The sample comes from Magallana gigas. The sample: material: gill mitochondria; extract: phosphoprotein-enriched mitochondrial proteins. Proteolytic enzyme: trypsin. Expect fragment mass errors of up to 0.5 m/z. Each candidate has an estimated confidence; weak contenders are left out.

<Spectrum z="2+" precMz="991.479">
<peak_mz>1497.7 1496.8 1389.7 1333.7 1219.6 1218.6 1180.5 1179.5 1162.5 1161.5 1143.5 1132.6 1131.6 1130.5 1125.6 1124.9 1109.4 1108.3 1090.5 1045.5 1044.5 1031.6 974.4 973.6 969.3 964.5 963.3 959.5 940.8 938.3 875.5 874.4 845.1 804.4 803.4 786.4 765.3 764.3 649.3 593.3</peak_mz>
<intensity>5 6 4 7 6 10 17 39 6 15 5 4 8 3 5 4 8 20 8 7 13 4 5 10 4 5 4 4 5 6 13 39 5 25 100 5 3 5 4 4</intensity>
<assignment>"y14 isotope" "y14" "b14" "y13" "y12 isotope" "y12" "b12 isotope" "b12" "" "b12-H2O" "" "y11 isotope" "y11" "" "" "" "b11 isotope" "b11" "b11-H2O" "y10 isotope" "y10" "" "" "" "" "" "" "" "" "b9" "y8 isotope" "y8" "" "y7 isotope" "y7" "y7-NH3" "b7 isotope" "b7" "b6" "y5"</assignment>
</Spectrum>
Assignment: AGDIEYDSSGLAPLNNFAK, 90%
Elemental formula: C87H132N22O31 | Neutral mass: 1980.943 Da